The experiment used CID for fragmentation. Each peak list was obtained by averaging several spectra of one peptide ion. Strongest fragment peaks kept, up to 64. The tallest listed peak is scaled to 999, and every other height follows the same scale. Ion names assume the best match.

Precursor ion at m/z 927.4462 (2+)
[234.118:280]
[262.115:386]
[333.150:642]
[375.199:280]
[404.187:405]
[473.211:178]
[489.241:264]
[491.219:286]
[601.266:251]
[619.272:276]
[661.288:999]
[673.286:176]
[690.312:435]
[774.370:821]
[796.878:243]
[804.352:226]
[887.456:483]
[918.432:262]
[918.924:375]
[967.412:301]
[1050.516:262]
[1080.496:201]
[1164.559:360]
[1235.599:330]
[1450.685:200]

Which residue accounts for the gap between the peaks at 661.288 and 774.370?
The gap comes to 113.082. The residue that fits is leucine or isoleucine (L/I), residue mass 113.084.

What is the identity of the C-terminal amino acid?
Lysine (K).

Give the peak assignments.
m/z 375.20: y3
m/z 489.24: y4
m/z 661.29: y6
m/z 774.37: y7
m/z 887.46: y8
m/z 1050.52: y9
m/z 1164.56: y10
m/z 1235.60: y11
m/z 1450.69: y13
m/z 796.88: y15^2
m/z 262.12: b2
m/z 333.15: b3
m/z 404.19: b4
m/z 491.22: b5
m/z 619.27: b6
m/z 690.31: b7
m/z 804.35: b8
m/z 967.41: b9
m/z 1080.50: b10
m/z 473.21: b5-18
m/z 601.27: b6-18
m/z 673.29: b7-17
m/z 234.12: a2
m/z 918.43: precursor-18^2
m/z 918.92: precursor-17^2

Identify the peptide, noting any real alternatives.
NFAASQANYILGDNPMK (0.99)

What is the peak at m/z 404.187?
Ion: b4. m/z: 404.187. Corresponds to the first 4 residues (NFAA), charge 1+.

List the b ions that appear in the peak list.
b2, b3, b4, b5, b6, b7, b8, b9 and b10.